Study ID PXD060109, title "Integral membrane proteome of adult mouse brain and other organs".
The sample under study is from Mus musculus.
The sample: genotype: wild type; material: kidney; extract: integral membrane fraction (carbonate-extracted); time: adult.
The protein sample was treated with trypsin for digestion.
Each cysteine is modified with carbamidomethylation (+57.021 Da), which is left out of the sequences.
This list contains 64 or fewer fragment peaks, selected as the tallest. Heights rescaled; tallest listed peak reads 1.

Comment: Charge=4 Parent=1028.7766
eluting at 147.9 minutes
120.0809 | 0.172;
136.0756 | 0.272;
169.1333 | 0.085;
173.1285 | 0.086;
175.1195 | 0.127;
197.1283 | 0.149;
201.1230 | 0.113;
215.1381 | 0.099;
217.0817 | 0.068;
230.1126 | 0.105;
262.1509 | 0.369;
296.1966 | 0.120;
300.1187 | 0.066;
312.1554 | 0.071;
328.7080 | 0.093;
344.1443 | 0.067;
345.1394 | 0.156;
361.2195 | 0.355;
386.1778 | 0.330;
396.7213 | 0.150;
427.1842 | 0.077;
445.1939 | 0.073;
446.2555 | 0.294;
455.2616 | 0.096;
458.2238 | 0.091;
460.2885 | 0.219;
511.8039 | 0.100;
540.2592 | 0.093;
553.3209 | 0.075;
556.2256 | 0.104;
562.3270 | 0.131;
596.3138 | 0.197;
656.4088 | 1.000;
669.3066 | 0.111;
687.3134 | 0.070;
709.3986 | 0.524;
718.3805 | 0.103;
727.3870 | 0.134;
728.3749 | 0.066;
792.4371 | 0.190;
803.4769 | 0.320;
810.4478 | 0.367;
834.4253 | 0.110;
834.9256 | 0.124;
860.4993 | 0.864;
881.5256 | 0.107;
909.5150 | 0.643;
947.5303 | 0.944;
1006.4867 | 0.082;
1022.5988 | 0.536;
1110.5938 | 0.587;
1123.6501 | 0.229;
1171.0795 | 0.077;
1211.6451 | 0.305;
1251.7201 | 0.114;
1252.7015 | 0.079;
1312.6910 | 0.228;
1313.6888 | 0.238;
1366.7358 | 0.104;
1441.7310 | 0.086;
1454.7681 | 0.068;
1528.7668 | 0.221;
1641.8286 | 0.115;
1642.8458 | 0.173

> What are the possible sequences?
RNDPLLTVLTQDSMTVEDVETIISETTYSGFPVVVSR (99%)

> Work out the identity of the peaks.
175.1195 (y1), 262.1509 (y2), 361.2195 (y3), 460.2885 (y4), 656.4088 (y6), 328.7080 (y6 2+), 803.4769 (y7), 860.4993 (y8), 947.5303 (y9), 1110.5938 (y10), 1211.6451 (y11), 1312.6910 (y12), 1441.7310 (y13), 1528.7668 (y14), 386.1778 (b3), 596.3138 (b5), 709.3986 (b6), 810.4478 (b7), 909.5150 (b8), 455.2616 (b8 2+), 1022.5988 (b9), 511.8039 (b9 2+), 1123.6501 (b10), 562.3270 (b10 2+), 1366.7358 (b12), 727.3870 (b13 2+), 792.4371 (b7-H2O), 396.7213 (b7-H2O 2+), 446.2555 (b8-H2O 2+), 553.3209 (b10-H2O 2+), 718.3805 (b13-H2O 2+), 834.4253 (b15-H2O 2+), 1006.4867 (b18-NH3 2+), 881.5256 (a8), 169.1333 (int. PV-CO), 173.1285 (int. TV-CO), 197.1283 (int. PV), 201.1230 (int. TV), 215.1381 (int. LT), 217.0817 (int. SE), 230.1126 (int. TQ), 296.1966 (int. PVV), 344.1443 (int. VED), 345.1394 (int. TQD), 445.1939 (int. TVED), 458.2238 (int. LTQD), 120.0809 (Imm-F), 136.0756 (Imm-Y), 834.9256 (b15-H2O 2+ isotope), 1313.6888 (y12 isotope)

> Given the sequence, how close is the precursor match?
The error is +2.5 ppm, given a calculated m/z of 1028.7741.

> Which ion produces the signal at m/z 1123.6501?
The annotation at m/z 1123.6501 is b10, which stands for the first 10 residues (RNDPLLTVLT), charge 1+.

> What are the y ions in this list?
y1, y2, y3, y4, y6, y7, y8, y9, y10, y11, y12, y13 and y14.

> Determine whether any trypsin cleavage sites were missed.
The enzyme failed to cut after R1, giving a count of 1.